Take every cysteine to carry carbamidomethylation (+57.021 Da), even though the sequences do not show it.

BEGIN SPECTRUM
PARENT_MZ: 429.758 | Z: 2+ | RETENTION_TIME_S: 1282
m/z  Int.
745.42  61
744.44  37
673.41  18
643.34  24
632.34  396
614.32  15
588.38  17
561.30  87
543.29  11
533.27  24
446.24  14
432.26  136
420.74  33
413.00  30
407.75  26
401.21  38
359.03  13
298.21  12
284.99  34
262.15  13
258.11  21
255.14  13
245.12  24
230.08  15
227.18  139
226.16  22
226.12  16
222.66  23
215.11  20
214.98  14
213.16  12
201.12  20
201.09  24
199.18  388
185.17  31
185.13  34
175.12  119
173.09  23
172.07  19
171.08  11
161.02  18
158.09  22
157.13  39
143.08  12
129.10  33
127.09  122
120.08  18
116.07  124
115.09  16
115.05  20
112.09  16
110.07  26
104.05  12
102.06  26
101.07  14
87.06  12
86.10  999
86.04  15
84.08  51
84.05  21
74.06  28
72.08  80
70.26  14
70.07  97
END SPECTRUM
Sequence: LLAEGLSR
Probability: 0.99
Could also be: none found
Chemical formula: C37H67N11O12
Calculated mass: 857.4971 Da
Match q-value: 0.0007
Source protein: Valine--tRNA ligase (valS, A0A0S4KZ73)
Position in protein: 99-106
Neutral mass: 857.501 Da
Order taken from the database: G5-L6
Interpreted peaks:
| m/z | ion |
|---|---|
| 86.10 | imm. L/I |
| 632.34 | y6 |
| 199.18 | a2 |
| 227.18 | b2 |
| 432.26 | y4 |
| 175.12 | y1 |
| 561.30 | y5 |
| 745.42 | y7 |
| 157.13 | int(LA-CO) |
| 185.13 | int(LA) |
| 102.06 | imm. E |
| 245.12 | y2-NH3 |
| 201.09 | int(AE) |
| 173.09 | int(AE-CO) |
| 158.09 | y1-NH3 |
| 84.05 | imm. E-H2O |
| 258.11 | int(AEG) |
| 201.12 | int(LS) |
| 112.09 | imm. R-NH3 |
| 614.32 | y6-H2O |
| 262.15 | y2 |
| 298.21 | b3 |
| 543.29 | y5-H2O |

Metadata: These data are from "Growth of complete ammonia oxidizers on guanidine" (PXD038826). The biological source of the sample is Candidatus Nitrospira inopinata. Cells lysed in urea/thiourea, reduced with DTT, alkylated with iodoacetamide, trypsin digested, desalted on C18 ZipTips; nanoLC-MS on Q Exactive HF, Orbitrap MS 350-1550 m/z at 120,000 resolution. The proteins had been digested by trypsin. Instrument = Q Exactive HF; fragmentation = HCD.